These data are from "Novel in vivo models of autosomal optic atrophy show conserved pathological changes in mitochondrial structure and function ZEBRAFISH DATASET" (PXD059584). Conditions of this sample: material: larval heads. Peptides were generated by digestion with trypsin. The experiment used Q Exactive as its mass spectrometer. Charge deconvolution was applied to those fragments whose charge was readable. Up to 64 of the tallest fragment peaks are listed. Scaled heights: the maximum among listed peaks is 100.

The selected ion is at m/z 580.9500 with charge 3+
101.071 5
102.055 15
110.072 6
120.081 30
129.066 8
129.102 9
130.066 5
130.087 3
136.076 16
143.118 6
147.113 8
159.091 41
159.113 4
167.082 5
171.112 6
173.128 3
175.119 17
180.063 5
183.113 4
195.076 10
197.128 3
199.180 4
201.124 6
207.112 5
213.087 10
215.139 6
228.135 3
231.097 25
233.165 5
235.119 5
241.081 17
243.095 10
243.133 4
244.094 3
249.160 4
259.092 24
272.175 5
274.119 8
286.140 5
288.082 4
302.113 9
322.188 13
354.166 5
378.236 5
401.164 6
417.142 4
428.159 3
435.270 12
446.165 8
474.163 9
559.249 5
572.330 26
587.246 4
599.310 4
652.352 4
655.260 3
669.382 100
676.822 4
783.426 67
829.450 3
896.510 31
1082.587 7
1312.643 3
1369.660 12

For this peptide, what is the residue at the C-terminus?
Arginine, written R.

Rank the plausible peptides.
EELGDDWLNPHLFR
How sure: 99%
Lower-ranked matches: none

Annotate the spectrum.
102.055 = a_1, 110.072 = immonium H, 120.081 = immonium F, 143.118 = int(LG-CO), 159.091 = immonium W, 171.112 = int(LG), 175.119 = y_1, 215.139 = int(EL-CO), 228.135 = int(LN), 231.097 = a_2, 235.119 = int(PH), 241.081 = b_2-H2O, 243.133 = int(EL), 259.092 = b_2, 274.119 = int(DW-CO), 286.140 = int(LGD), 288.082 = int(GDD), 302.113 = int(DW), 322.188 = y_2, 354.166 = b_3-H2O, 401.164 = int(LGDD), 417.142 = int(DDW), 435.270 = y_3, 474.163 = int(GDDW), 572.330 = y_4, 599.310 = y_9 2+, 652.352 = y_5-NH3, 669.382 = y_5, 676.822 = y_11-NH3 2+, 783.426 = y_6, 896.510 = y_7, 1082.587 = y_8, 1312.643 = y_10, 1369.660 = y_11